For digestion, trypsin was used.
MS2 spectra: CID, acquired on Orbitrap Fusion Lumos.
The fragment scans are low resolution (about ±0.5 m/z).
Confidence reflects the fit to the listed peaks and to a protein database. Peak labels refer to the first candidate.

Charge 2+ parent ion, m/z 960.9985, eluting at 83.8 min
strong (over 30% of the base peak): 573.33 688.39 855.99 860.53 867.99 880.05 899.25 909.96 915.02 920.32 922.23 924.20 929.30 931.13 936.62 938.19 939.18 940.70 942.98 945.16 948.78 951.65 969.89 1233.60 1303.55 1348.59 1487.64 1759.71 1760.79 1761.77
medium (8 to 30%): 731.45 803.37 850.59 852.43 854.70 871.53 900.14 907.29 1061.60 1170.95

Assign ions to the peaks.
[(573.33, "y4"), (688.39, "y5"), (803.37, "y6"), (1061.60, "y8"), (1303.55, "y10"), (1487.64, "y12"), (731.45, "b4"), (860.53, "b5"), (1233.60, "b8"), (1348.59, "b9"), (951.65, "precursor-H2O²⁺")]

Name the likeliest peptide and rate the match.
[TMTpro]-EAILEEEDDLWVR 0.99

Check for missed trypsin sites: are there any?
None.

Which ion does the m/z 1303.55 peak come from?
Peak m/z 1303.55 -> y10: the last 10 residues (LEEEDDLWVR), charge 1+.